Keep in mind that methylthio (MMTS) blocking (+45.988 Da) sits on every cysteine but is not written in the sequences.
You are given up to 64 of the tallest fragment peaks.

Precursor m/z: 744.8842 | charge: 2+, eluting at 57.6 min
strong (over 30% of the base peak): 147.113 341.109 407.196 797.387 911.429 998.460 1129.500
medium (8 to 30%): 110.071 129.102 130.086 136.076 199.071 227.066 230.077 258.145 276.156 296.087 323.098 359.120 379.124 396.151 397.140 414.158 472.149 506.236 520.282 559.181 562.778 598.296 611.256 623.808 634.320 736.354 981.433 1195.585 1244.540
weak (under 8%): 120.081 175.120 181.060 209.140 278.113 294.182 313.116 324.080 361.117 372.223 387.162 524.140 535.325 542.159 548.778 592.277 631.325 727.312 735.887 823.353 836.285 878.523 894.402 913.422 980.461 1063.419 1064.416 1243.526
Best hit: RDDSHPFVGLAFK, very strong
Mods: none
Elemental formula: C68H101N19O19
Theoretical neutral mass: 1487.7521 Da
Intensity explained: 19%
Backbone bonds with an ion: 7 of 12
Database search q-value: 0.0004
From protein: Elongation factor G, mitochondrial (Gfm1, Q07803)
Organism: Rattus norvegicus
Precursor neutral mass: 1487.754 Da
Stretches of unproven order: R1-D3, S4-H5, P6-V8
Ion assignments:
y(1) 147.11
y(1)-H2O 129.10
imm(H) 110.07
b(11)^2 598.30
y(1)-NH3 130.09
b(9)^2 506.24
b(10)^2 562.78
b(5) 611.26
b(11) 1195.59
imm(F) 120.08
y(2) 294.18
y(8) 878.52
b(3) 387.16
y(5) 535.33

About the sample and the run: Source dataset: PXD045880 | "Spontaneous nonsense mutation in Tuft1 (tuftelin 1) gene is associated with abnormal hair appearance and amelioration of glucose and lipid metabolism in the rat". Sample: Rattus norvegicus. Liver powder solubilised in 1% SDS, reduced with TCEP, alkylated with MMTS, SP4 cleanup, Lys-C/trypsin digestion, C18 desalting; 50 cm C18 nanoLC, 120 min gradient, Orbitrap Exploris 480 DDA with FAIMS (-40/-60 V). The enzyme used for digestion was trypsin. Instrument = Orbitrap Exploris 480; fragmentation = HCD.